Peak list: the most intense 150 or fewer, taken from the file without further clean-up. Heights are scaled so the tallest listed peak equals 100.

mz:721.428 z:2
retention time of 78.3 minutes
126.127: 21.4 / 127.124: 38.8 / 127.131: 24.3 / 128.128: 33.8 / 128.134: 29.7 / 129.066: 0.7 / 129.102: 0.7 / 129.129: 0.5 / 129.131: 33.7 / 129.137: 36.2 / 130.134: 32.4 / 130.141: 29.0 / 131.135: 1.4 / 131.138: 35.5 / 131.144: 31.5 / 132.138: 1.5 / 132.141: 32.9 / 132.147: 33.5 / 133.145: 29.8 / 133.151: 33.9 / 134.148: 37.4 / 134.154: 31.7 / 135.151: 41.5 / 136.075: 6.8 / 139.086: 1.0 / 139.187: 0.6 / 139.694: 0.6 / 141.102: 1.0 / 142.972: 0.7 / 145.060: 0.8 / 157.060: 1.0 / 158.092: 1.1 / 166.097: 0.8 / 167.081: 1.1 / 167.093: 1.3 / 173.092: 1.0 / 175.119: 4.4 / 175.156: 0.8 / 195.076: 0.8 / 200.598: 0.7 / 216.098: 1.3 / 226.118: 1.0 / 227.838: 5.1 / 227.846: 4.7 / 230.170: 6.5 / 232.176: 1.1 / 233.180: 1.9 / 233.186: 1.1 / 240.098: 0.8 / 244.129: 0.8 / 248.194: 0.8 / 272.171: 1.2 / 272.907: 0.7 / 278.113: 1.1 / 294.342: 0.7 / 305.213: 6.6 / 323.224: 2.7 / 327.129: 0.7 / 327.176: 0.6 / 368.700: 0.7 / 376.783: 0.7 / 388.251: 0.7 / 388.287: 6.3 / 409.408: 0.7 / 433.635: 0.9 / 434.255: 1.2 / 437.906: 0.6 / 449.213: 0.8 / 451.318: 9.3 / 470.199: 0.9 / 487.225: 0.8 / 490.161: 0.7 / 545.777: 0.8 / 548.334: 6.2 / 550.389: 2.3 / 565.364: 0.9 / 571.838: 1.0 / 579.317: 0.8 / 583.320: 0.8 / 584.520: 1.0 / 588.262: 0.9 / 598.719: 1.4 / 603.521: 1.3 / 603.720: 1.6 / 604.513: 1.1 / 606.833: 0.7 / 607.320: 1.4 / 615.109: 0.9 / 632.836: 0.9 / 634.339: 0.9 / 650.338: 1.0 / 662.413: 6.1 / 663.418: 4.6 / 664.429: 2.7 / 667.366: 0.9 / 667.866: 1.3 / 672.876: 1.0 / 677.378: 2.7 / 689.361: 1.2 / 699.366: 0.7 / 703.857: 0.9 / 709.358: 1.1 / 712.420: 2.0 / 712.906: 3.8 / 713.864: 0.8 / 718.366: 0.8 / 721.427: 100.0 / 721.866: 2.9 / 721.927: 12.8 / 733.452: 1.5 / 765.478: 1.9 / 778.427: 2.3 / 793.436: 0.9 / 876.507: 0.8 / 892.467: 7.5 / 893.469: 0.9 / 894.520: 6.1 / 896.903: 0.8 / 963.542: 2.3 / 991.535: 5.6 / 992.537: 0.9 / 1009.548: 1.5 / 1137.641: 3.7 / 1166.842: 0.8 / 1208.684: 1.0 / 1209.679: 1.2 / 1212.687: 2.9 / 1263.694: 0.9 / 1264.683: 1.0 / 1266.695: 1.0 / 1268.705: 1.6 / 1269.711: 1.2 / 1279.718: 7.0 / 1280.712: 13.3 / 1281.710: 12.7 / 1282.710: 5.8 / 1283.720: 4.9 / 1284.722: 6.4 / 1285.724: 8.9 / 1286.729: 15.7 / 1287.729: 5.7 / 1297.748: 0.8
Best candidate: K[TMTpro]DETNVK[TMTpro], probability 75%
Neutral mass: 1440.841 Da
Ion assignments: 451.318: y1; 550.389: y2; 765.478: y4; 894.520: y5; 1009.548: y6; 548.334: b2; 677.378: b3; 778.427: b4; 892.467: b5; 991.535: b6; 876.507: y5-H2O; 963.542: a6; 712.420: prec-H2O^2; 721.427: prec^2; 305.213: cleaved tag; 126.127: tag reporter; 127.124: tag reporter; 127.131: tag reporter; 128.128: tag reporter; 128.134: tag reporter; 129.129: tag reporter; 129.131: tag reporter; 129.137: tag reporter; 130.134: tag reporter; 130.141: tag reporter; 131.135: tag reporter; 131.138: tag reporter; 131.144: tag reporter; 132.138: tag reporter; 132.141: tag reporter; 132.147: tag reporter; 133.145: tag reporter; 133.151: tag reporter; 134.148: tag reporter; 134.154: tag reporter; 135.151: tag reporter; 721.927: prec^2 isotope; 893.469: b5 isotope; 992.537: b6 isotope

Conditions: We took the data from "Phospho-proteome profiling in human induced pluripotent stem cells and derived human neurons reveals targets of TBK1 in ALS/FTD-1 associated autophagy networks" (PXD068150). The biological source of the sample is Homo sapiens. The sample: method: TMTpro 18-plex, Orbitrap HCD MS2. Protease for the digest: trypsin. The spectra were recorded with HCD fragmentation.